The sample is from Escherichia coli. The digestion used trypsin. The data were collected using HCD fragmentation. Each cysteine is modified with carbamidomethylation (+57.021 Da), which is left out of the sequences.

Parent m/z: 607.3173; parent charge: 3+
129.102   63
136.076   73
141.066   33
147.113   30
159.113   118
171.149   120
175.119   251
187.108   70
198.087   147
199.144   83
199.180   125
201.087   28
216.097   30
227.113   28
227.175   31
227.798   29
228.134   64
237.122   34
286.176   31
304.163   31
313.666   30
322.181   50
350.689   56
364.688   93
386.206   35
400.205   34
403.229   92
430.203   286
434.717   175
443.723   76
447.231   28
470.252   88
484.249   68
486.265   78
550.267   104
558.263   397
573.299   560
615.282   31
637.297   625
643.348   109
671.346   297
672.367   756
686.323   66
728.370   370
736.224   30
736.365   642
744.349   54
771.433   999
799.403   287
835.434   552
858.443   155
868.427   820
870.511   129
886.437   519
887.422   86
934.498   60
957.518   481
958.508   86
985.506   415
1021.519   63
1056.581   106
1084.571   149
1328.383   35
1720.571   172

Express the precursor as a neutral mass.
Neutral mass: 1818.930 Da; formula: (m/z − 1.00728) × 3.

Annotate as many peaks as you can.
175.119 (y1 +R) | 304.163 (y2 +E) | 403.229 (y3 +V) | 550.267 (y4 +M[Oxidation]) | 637.297 (y5 +S) | 736.365 (y6 +V) | 835.434 (y7 +V) | 934.498 (y8 +V) | 430.203 (b4) | 558.263 (b5 +Q) | 671.346 (b6 +L) | 728.370 (b7 +G) | 364.688 (b7++) | 799.403 (b8 +A) | 400.205 (b8++) | 886.437 (b9 +S) | 443.723 (b9++) | 985.506 (b10 +V) | 1084.571 (b11 +V) | 386.206 (y3-NH3) | 486.265 (y4-CH4SO) | 573.299 (y5-CH4SO) | 672.367 (y6-CH4SO) | 771.433 (y7-CH4SO) | 858.443 (y16-NH3++) | 227.113 (b2-NH3) | 868.427 (b9-H2O) | 434.717 (b9-H2O++) | 484.249 (b10-H2O++) | 643.348 (a6) | 1056.581 (a11) | 159.113 (int(SV-CO)) | 171.149 (int(VV-CO)) | 187.108 (int(SV)) | 198.087 (int(GAS-H2O)) | 199.144 (int(VV)) | 216.097 (int(GAS)) | 286.176 (int(SVV))

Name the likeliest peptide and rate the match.
SRADQLGASVVVSM[Oxidation]VER (confidence 99%)

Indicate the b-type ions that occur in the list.
b4, b5, b6, b7, b8, b9, b10 and b11.

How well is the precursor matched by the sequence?
The error is +2.3 ppm relative to the theoretical m/z of 607.3159.